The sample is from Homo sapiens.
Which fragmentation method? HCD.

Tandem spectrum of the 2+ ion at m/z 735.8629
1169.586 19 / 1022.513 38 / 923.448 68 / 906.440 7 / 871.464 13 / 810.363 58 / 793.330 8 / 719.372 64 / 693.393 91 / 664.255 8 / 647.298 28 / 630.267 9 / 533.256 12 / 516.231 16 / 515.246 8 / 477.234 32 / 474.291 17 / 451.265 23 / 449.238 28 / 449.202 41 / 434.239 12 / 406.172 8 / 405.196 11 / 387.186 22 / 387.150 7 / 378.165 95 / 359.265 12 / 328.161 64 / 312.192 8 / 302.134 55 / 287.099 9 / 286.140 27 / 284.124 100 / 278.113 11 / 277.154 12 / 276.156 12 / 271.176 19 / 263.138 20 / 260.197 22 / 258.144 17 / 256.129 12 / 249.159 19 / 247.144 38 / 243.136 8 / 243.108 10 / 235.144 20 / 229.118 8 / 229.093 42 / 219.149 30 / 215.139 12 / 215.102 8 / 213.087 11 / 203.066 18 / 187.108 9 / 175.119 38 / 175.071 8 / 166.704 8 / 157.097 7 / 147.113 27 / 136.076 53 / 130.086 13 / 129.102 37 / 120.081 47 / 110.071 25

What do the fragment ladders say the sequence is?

Precursor m/z 735.8629, charge 2+, neutral mass 1469.711 Da.

From a start of water plus a proton (19.018), the y ions read from the C-terminal end:
y1 147.113: +128.095 = K
y2 276.156: +129.043 = E
y3 405.196: +129.040 = E
y4 533.256: +128.060 = Q
y5 647.298: +114.042 = N
y6 810.363: +163.065 = Y
y7 923.448: +113.085 = L/I
y8 1022.513: +99.065 = V
y9 1169.586: +147.073 = F
From the final y ion to the whole peptide (MH+): 301.13 = a stretch of undetermined residues

b ladder (N-terminus first), start = proton (1.007):
b2 203.066: +202.059 = a gap (could be A + M, or D + S, in either order)
b3 302.134: +99.068 = V
b4 449.202: +147.068 = F

Sequence with mass gaps: [gap 202.059]VFVLYNQEEK. Each L may be isoleucine.

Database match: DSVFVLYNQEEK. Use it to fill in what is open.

202.059 Da is DS, whose residues add up to 202.059.
Calculated mass 1469.704 Da; observed 1469.711 Da.

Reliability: 99%
Annotation:
- y1, 147.113
- y2, 276.156
- y3, 405.196
- y4, 533.256
- y5, 647.298
- y6, 810.363
- y7, 923.448
- y8, 1022.513
- y9, 1169.586
- b2, 203.066
- b3, 302.134
- b4, 449.202
- y1-H2O, 129.102
- y1-NH3, 130.086
- y2-H2O, 258.144
- y3-H2O, 387.186
- y4-H2O, 515.246
- y4-NH3, 516.231
- y5-NH3, 630.267
- y6-NH3, 793.330
- b3-H2O, 284.124
- a2, 175.071
- int SV, 187.108
- int VF-CO, 219.149
- int NQ, 243.108
- int VF, 247.144
- int LY-CO, 249.159
- int LY, 277.154
- int YN, 278.113
- int QEE, 387.150
- int YNQ, 406.172
- immonium F, 120.081
- immonium Y, 136.076